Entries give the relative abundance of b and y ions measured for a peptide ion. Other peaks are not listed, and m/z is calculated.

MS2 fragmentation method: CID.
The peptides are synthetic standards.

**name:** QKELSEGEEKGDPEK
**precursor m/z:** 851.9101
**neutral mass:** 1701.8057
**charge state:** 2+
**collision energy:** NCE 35
| Product m/z | Height | assignment |
| --- | --- | --- |
| 373.2082 | 10000 | y(3) |
| 1330.6121 | 5547 | b(12) |
| 988.4582 | 2644 | y(9) |
| 778.8574 | 2279 | b(14)++ |
| 1204.5328 | 2086 | y(11) |
| 802.3941 | 1791 | y(7) |
| 673.3515 | 1172 | y(6) |
| 545.2566 | 1165 | y(5) |
| 1446.6594 | 998 | y(13) |
| 787.8809 | 969 | y(14)++ |
| 1117.5007 | 947 | y(10) |
| 1317.6168 | 932 | y(12) |
| 659.3121 | 645 | y(12)++ |
| 715.3621 | 587 | b(6) |
| 1158.5637 | 441 | b(10) |
| 1030.4688 | 439 | b(9) |
| 931.4367 | 419 | y(8) |
| 1215.5852 | 353 | b(11) |
| 386.2034 | 326 | b(3) |
| 488.2351 | 318 | y(4) |
| 723.8334 | 306 | y(13)++ |
| 901.4261 | 227 | b(8) |
| 586.3195 | 158 | b(5) |
| 276.1554 | 153 | y(2) |
| 608.2962 | 151 | b(11)++ |
| 499.2875 | 113 | b(4) |
| 772.3835 | 101 | b(7) |
| 559.2540 | 90 | y(10)++ |
| 714.3361 | 87 | b(13)++ |

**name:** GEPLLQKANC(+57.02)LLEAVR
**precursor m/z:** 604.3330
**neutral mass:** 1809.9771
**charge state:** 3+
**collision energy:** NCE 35
| Product m/z | Height | assignment |
| --- | --- | --- |
| 812.9638 | 10000 | y(14)++ |
| 707.8954 | 3696 | y(12)++ |
| 587.3240 | 3069 | y(10)++ |
| 587.3511 | 3069 | y(5) |
| 651.3533 | 2945 | y(11)++ |
| 474.2671 | 1739 | y(4) |
| 669.3659 | 1261 | b(12)++ |
| 510.2922 | 1103 | b(5) |
| 764.4374 | 1091 | y(13)++ |
| 700.4352 | 933 | y(6) |
| 556.2819 | 878 | b(10)++ |
| 733.8872 | 542 | b(13)++ |
| 818.9400 | 518 | b(15)++ |
| 769.4058 | 496 | b(14)++ |
| 638.3508 | 480 | b(6) |
| 345.2245 | 440 | y(3) |
| 397.2082 | 319 | b(4) |
| 860.4658 | 307 | y(7) |
| 487.7580 | 294 | y(8)++ |
| 476.2665 | 283 | b(9)++ |
| 612.8239 | 261 | b(11)++ |
| 187.0713 | 240 | b(2) |
| 274.1874 | 180 | y(2) |
| 430.7366 | 180 | y(7)++ |
| 837.4828 | 164 | b(8) |
| 284.1241 | 154 | b(3) |
| 974.5088 | 142 | y(8) |
| 951.5258 | 137 | b(9) |
| 523.2766 | 132 | y(9)++ |
| 419.2451 | 124 | b(8)++ |
| 350.7213 | 107 | y(6)++ |
| 766.4457 | 93 | b(7) |
| 294.1792 | 86 | y(5)++ |
| 175.1190 | 61 | y(1) |
| 1045.5459 | 45 | y(9) |
| 1224.6405 | 35 | b(11) |
| 1111.5564 | 32 | b(10) |
| 173.1159 | 10 | y(3)++ |
| 877.4851 | 9 | y(15)++ |
| 1173.6409 | 8 | y(10) |
| 1337.7246 | 5 | b(12) |
| 1537.8043 | 4 | b(14) |

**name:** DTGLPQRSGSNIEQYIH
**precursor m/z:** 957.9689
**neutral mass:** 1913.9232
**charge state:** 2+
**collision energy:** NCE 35
| Product m/z | Height | assignment |
| --- | --- | --- |
| 900.4554 | 10000 | y(16)++ |
| 1759.8610 | 3308 | b(16) |
| 764.8788 | 3113 | y(13)++ |
| 823.8921 | 2949 | b(15)++ |
| 880.4341 | 1619 | b(16)++ |
| 1355.6550 | 1516 | b(13) |
| 916.4523 | 1398 | y(7) |
| 1226.6124 | 1312 | b(12) |
| 742.3604 | 1093 | b(14)++ |
| 1646.7769 | 1063 | b(15) |
| 849.9315 | 1023 | y(15)++ |
| 912.4534 | 1013 | b(9) |
| 1483.7135 | 831 | b(14) |
| 768.3999 | 745 | b(7) |
| 689.3253 | 693 | y(5) |
| 802.4094 | 677 | y(6) |
| 821.4208 | 617 | y(14)++ |
| 855.4319 | 596 | b(8) |
| 1113.5283 | 572 | b(11) |
| 1528.7502 | 539 | y(13) |
| 432.2242 | 468 | y(3) |
| 560.2827 | 381 | y(4) |
| 716.3524 | 378 | y(12)++ |
| 678.3311 | 336 | b(13)++ |
| 1147.5378 | 322 | y(10) |
| 999.4854 | 303 | b(10) |
| 1060.5059 | 272 | y(9) |
| 1303.6389 | 259 | y(11) |
| 1003.4843 | 257 | y(8) |
| 387.1874 | 242 | b(4) |
| 557.2678 | 232 | b(11)++ |
| 574.2725 | 213 | y(10)++ |
| 612.2988 | 195 | b(6) |
| 613.8098 | 179 | b(12)++ |
| 502.2458 | 138 | y(8)++ |
| 500.2463 | 132 | b(10)++ |
| 652.3231 | 95 | y(11)++ |
| 1431.6975 | 87 | y(12) |
| 269.1608 | 58 | y(2) |
| 484.2402 | 37 | b(5) |
| 274.1034 | 28 | b(3) |
| 428.2196 | 25 | b(8)++ |
| 1698.8558 | 18 | y(15) |

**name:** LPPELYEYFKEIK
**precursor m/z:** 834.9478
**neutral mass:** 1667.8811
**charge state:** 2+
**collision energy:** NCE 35
| Product m/z | Height | assignment |
| --- | --- | --- |
| 778.4058 | 10000 | y(12)++ |
| 729.8794 | 3547 | y(11)++ |
| 1458.7515 | 3240 | y(11) |
| 1119.5721 | 1099 | y(8) |
| 1409.6987 | 593 | b(11) |
| 956.5088 | 553 | y(7) |
| 705.3530 | 540 | b(11)++ |
| 827.4662 | 535 | y(6) |
| 1232.6561 | 485 | y(9) |
| 550.3235 | 469 | b(5) |
| 1522.7828 | 453 | b(12) |
| 713.3868 | 345 | b(6) |
| 1152.5612 | 331 | b(9) |
| 1280.6561 | 297 | b(10) |
| 664.4028 | 280 | y(5) |
| 437.2395 | 275 | b(4) |
| 1005.4928 | 259 | b(8) |
| 260.1969 | 240 | y(2) |
| 517.3344 | 224 | y(4) |
| 761.8950 | 210 | b(12)++ |
| 389.2395 | 175 | y(3) |
| 842.4294 | 155 | b(7) |
| 1361.6987 | 153 | y(10) |
| 681.3530 | 120 | y(10)++ |
| 616.8317 | 82 | y(9)++ |
| 640.8317 | 46 | b(10)++ |
| 308.1969 | 27 | b(3) |
| 560.2897 | 13 | y(8)++ |
| 1555.8043 | 8 | y(12) |

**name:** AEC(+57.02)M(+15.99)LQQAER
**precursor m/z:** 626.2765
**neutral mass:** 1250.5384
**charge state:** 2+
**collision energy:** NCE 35
| Product m/z | Height | assignment |
| --- | --- | --- |
| 526.2366 | 10000 | y(8)++ |
| 503.2572 | 2966 | y(4) |
| 375.1987 | 1975 | y(3) |
| 749.2957 | 1931 | b(6) |
| 877.3542 | 1462 | b(7) |
| 1077.4340 | 1423 | b(9) |
| 744.3999 | 1321 | y(6) |
| 891.4353 | 1139 | y(7) |
| 304.1616 | 1068 | y(2) |
| 948.3914 | 878 | b(8) |
| 1051.4659 | 804 | y(8) |
| 361.1176 | 555 | b(3) |
| 631.3158 | 555 | y(5) |
| 508.1530 | 490 | b(4) |
| 590.7579 | 281 | y(9)++ |
| 201.0870 | 143 | b(2) |
| 621.2371 | 19 | b(5) |
| 175.1190 | 18 | y(1) |
| 316.1616 | 16 | y(5)++ |
| 446.2213 | 14 | y(7)++ |

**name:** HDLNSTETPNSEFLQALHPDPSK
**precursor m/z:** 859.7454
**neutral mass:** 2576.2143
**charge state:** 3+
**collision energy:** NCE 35
| Product m/z | Height | assignment |
| --- | --- | --- |
| 1124.0193 | 10000 | b(20)++ |
| 331.1976 | 9185 | y(3) |
| 543.2773 | 6831 | y(5) |
| 680.3362 | 5898 | y(6) |
| 1106.5294 | 4612 | y(20)++ |
| 1220.5850 | 4343 | y(22)++ |
| 797.3424 | 4282 | b(7) |
| 892.9080 | 4238 | b(16)++ |
| 898.3901 | 4138 | b(8) |
| 1017.9794 | 4053 | b(18)++ |
| 793.3601 | 3845 | b(14)++ |
| 793.4203 | 3845 | y(7) |
| 1049.5081 | 3628 | y(19)++ |
| 1163.0715 | 2856 | y(21)++ |
| 840.4230 | 2507 | y(15)++ |
| 663.2839 | 2382 | b(12)++ |
| 1105.6000 | 2281 | y(10) |
| 992.5160 | 2065 | y(9) |
| 480.2201 | 1598 | b(4) |
| 955.4681 | 1565 | y(17)++ |
| 949.4500 | 1505 | b(17)++ |
| 1252.6685 | 1334 | y(11) |
| 995.4429 | 1299 | b(9) |
| 1325.5604 | 1168 | b(12) |
| 1005.9920 | 1116 | y(18)++ |
| 691.3591 | 1069 | y(12)++ |
| 734.8752 | 1007 | y(13)++ |
| 668.2998 | 905 | b(6) |
| 1196.5178 | 841 | b(11) |
| 567.2521 | 801 | b(5) |
| 446.2245 | 753 | y(4) |
| 1381.7111 | 745 | y(12) |
| 553.3036 | 714 | y(10)++ |
| 1172.5457 | 667 | b(21)++ |
| 253.0931 | 666 | b(2) |
| 498.2251 | 614 | b(9)++ |
| 1472.6288 | 604 | b(13) |
| 1216.0616 | 600 | b(22)++ |
| 1679.8387 | 590 | y(15) |
| 397.2138 | 583 | y(7)++ |
| 1468.7430 | 539 | y(13) |
| 366.1772 | 526 | b(3) |
| 432.7323 | 514 | y(8)++ |
| 864.4574 | 512 | y(8) |
| 399.1748 | 346 | b(7)++ |
| 1585.7129 | 307 | b(14) |
| 1713.7715 | 288 | b(15) |
| 1109.4858 | 210 | b(10) |
| 340.6718 | 143 | y(6)++ |
| 555.2465 | 140 | b(10)++ |
| 284.1297 | 136 | b(5)++ |
| 1582.7860 | 66 | y(14) |

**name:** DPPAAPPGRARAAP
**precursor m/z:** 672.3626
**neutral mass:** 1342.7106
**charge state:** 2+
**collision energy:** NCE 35
| Product m/z | Height | assignment |
| --- | --- | --- |
| 614.8309 | 10000 | b(13)++ |
| 614.8491 | 10000 | y(13)++ |
| 566.3227 | 120 | y(12)++ |
| 646.3195 | 17 | b(7) |
| 517.7963 | 16 | y(11)++ |
| 446.7592 | 15 | y(9)++ |
| 452.2140 | 12 | b(5) |
| 579.3123 | 10 | b(12)++ |
| 892.5112 | 9 | y(9) |
| 549.2667 | 9 | b(6) |
| 859.4421 | 5 | b(9) |
| 930.4792 | 4 | b(10) |
| 414.2459 | 3 | y(4) |
| 1034.5853 | 3 | y(11) |
| 430.2247 | 2 | b(9)++ |
| 381.1768 | 2 | b(4) |
| 963.5483 | 2 | y(10) |
| 485.2831 | 2 | y(5) |
| 698.4056 | 2 | y(7) |
| 1131.6382 | 2 | y(12) |
| 258.1448 | 2 | y(3) |
| 703.3409 | 2 | b(8) |
| 465.7432 | 1 | b(10)++ |
| 398.2328 | 1 | y(8)++ |
| 213.0870 | 1 | b(2) |
| 795.4584 | 1 | y(8) |
| 310.1397 | 1 | b(3) |
| 1086.5803 | 1 | b(11) |

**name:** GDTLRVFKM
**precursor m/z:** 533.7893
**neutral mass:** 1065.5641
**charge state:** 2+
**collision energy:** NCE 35
| Product m/z | Height | assignment |
| --- | --- | --- |
| 524.2901 | 10000 | y(4) |
| 505.2786 | 5122 | y(8)++ |
| 789.4254 | 4102 | b(7) |
| 447.7651 | 3123 | y(7)++ |
| 917.5203 | 2037 | b(8) |
| 642.3569 | 953 | b(6) |
| 150.0583 | 800 | y(1) |
| 278.1533 | 547 | y(2) |
| 543.2885 | 541 | b(5) |
| 425.2217 | 401 | y(3) |
| 173.0557 | 356 | b(2) |
| 397.2413 | 270 | y(6)++ |
| 680.3912 | 239 | y(5) |
| 395.2163 | 192 | b(7)++ |
| 894.5229 | 187 | y(7) |
| 274.1034 | 158 | b(3) |
| 793.4753 | 155 | y(6) |
| 272.1479 | 152 | b(5)++ |
| 387.1874 | 107 | b(4) |

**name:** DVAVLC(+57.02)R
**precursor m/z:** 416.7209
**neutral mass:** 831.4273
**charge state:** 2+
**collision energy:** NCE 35
| Product m/z | Height | assignment |
| --- | --- | --- |
| 618.3392 | 10000 | y(5) |
| 448.2337 | 6938 | y(3) |
| 385.2082 | 4771 | b(4) |
| 215.1026 | 4360 | b(2) |
| 547.3021 | 2981 | y(4) |
| 286.1397 | 2469 | b(3) |
| 335.1496 | 1049 | y(2) |
| 498.2922 | 895 | b(5) |
| 309.6732 | 539 | y(5)++ |
| 175.1190 | 333 | y(1) |
| 658.3229 | 223 | b(6) |
| 359.2074 | 121 | y(6)++ |
| 274.1547 | 39 | y(4)++ |

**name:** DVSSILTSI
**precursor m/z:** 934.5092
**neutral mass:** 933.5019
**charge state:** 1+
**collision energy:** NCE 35
| Product m/z | Height | assignment |
| --- | --- | --- |
| 716.3825 | 10000 | b(7) |
| 615.3348 | 7100 | b(6) |
| 803.4146 | 6655 | b(8) |
| 502.2508 | 2595 | b(5) |
| 720.4138 | 1766 | y(7) |
| 433.2657 | 707 | y(4) |
| 633.3818 | 668 | y(6) |
| 546.3497 | 514 | y(5) |
| 389.1667 | 292 | b(4) |
| 302.1347 | 233 | b(3) |
| 320.1816 | 126 | y(3) |
| 819.4822 | 112 | y(8) |

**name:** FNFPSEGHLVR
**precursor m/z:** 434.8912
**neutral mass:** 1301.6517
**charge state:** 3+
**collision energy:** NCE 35
| Product m/z | Height | assignment |
| --- | --- | --- |
| 521.2775 | 10000 | y(9)++ |
| 447.7432 | 5586 | y(8)++ |
| 262.1186 | 2277 | b(2) |
| 399.2169 | 1024 | y(7)++ |
| 578.2989 | 887 | y(10)++ |
| 409.1870 | 790 | b(3) |
| 291.1795 | 308 | y(5)++ |
| 387.2714 | 118 | y(3) |
| 797.4265 | 107 | y(7) |
| 274.1874 | 104 | y(2) |
| 581.3518 | 100 | y(5) |
| 175.1190 | 85 | y(1) |
| 710.3944 | 75 | y(6) |
| 894.4792 | 75 | y(8) |
| 355.7008 | 60 | y(6)++ |
| 524.3303 | 44 | y(4) |
| 722.3144 | 23 | b(6) |
| 458.7010 | 19 | b(8)++ |
| 515.2430 | 14 | b(9)++ |
| 779.3359 | 12 | b(7) |
| 506.2398 | 11 | b(4) |
| 593.2719 | 4 | b(5) |
| 564.7773 | 4 | b(10)++ |
| 137.5973 | 1 | y(2)++ |
| 1029.4789 | 1 | b(9) |
| 194.1394 | 1 | y(3)++ |

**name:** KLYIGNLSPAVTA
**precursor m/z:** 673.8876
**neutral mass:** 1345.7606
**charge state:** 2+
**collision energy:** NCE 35
| Product m/z | Height | assignment |
| --- | --- | --- |
| 629.3637 | 10000 | b(12)++ |
| 1156.6725 | 8882 | b(11) |
| 889.5142 | 4417 | b(8) |
| 578.8398 | 4353 | b(11)++ |
| 458.2609 | 2993 | y(5) |
| 802.4822 | 2131 | b(7) |
| 545.2930 | 1913 | y(6) |
| 658.3770 | 1661 | y(7) |
| 1057.6040 | 1609 | b(10) |
| 575.3552 | 1263 | b(5) |
| 518.3337 | 1136 | b(4) |
| 829.4414 | 987 | y(9) |
| 529.3057 | 880 | b(10)++ |
| 405.2496 | 545 | b(3) |
| 942.5255 | 538 | y(10) |
| 689.3981 | 430 | b(6) |
| 772.4199 | 395 | y(8) |
| 191.1026 | 369 | y(2) |
| 445.2607 | 357 | b(8)++ |
| 290.1711 | 323 | y(3) |
| 1105.5887 | 271 | y(11) |
| 986.5670 | 220 | b(9) |
| 361.2082 | 183 | y(4) |
| 345.2027 | 145 | b(6)++ |
| 242.1863 | 121 | b(2) |
| 1218.6729 | 32 | y(12) |
| 1257.7201 | 31 | b(12) |

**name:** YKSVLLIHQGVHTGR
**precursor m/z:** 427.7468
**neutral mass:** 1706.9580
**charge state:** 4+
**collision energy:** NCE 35
| Product m/z | Height | assignment |
| --- | --- | --- |
| 472.9405 | 10000 | y(13)+++ |
| 615.8569 | 5098 | y(11)++ |
| 446.2308 | 4844 | y(8)++ |
| 410.9070 | 4355 | y(11)+++ |
| 502.7729 | 4238 | y(9)++ |
| 559.3149 | 3699 | y(10)++ |
| 409.2627 | 3052 | b(7)++ |
| 292.1656 | 2278 | b(2) |
| 515.6389 | 2019 | y(14)+++ |
| 297.8230 | 1683 | y(8)+++ |
| 335.5177 | 1298 | y(9)+++ |
| 333.1881 | 1222 | y(3) |
| 413.5800 | 1166 | b(11)+++ |
| 704.4341 | 1082 | b(6) |
| 591.3501 | 946 | b(5) |
| 459.2664 | 922 | b(12)+++ |
| 373.2123 | 881 | y(10)+++ |
| 379.1976 | 739 | b(3) |
| 619.8664 | 654 | b(11)++ |
| 377.7014 | 637 | y(7)++ |
| 470.2470 | 606 | y(4) |
| 443.9298 | 536 | y(12)+++ |
| 626.3369 | 528 | y(6) |
| 570.3322 | 517 | b(10)++ |
| 754.3954 | 464 | y(7) |
| 478.2660 | 424 | b(4) |
| 708.9072 | 424 | y(13)++ |
| 477.7922 | 409 | b(8)++ |
| 541.8215 | 379 | b(9)++ |
| 235.6271 | 375 | y(4)++ |
| 492.9489 | 370 | b(13)+++ |
| 569.3154 | 368 | y(5) |
| 361.5501 | 362 | b(9)+++ |
| 313.6721 | 267 | y(6)++ |
| 817.5182 | 264 | b(7) |
| 175.1190 | 257 | y(1) |
| 380.5573 | 232 | b(10)+++ |
| 352.7207 | 225 | b(6)++ |
| 232.1404 | 220 | y(2) |
| 296.1787 | 191 | b(5)++ |
| 665.3911 | 163 | y(12)++ |
| 285.1613 | 147 | y(5)++ |
| 252.1367 | 136 | y(7)+++ |
| 688.3959 | 91 | b(12)++ |
| 157.4205 | 84 | y(4)+++ |
| 738.9197 | 81 | b(13)++ |
| 209.4505 | 79 | y(6)+++ |
| 167.0977 | 55 | y(3)++ |
| 239.6366 | 48 | b(4)++ |
| 891.4543 | 27 | y(8) |
| 190.1024 | 15 | b(3)++ |
| 190.4433 | 15 | y(5)+++ |
| 1004.5385 | 11 | y(9) |
| 767.4304 | 10 | b(14)++ |

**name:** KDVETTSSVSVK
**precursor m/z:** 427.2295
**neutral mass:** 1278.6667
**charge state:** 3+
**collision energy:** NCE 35
| Product m/z | Height | assignment |
| --- | --- | --- |
| 606.3457 | 10000 | y(6) |
| 519.3137 | 5229 | y(5) |
| 303.6765 | 4382 | y(6)++ |
| 337.6714 | 3201 | b(6)++ |
| 354.2003 | 3137 | y(7)++ |
| 576.2932 | 2976 | y(11)++ |
| 567.2878 | 2554 | b(11)++ |
| 674.3356 | 2062 | b(6) |
| 573.2878 | 2054 | b(5) |
| 333.2133 | 1986 | y(3) |
| 381.1874 | 1638 | b(7)++ |
| 472.2402 | 1631 | b(4) |
| 404.7242 | 1516 | y(8)++ |
| 432.2816 | 1414 | y(4) |
| 517.7537 | 986 | b(10)++ |
| 707.3934 | 936 | y(7) |
| 474.2376 | 831 | b(9)++ |
| 260.1605 | 810 | y(5)++ |
| 287.1476 | 772 | b(5)++ |
| 147.1128 | 602 | y(1) |
| 246.1812 | 486 | y(2) |
| 343.1976 | 457 | b(3) |
| 216.6445 | 410 | y(4)++ |
| 761.3676 | 291 | b(7) |
| 167.1103 | 164 | y(3)++ |
| 244.1292 | 154 | b(2) |
| 848.3996 | 136 | b(8) |
| 808.4411 | 88 | y(8) |
| 236.6237 | 80 | b(4)++ |
| 172.1024 | 59 | b(3)++ |
| 1034.5000 | 28 | b(10) |
| 947.4680 | 14 | b(9) |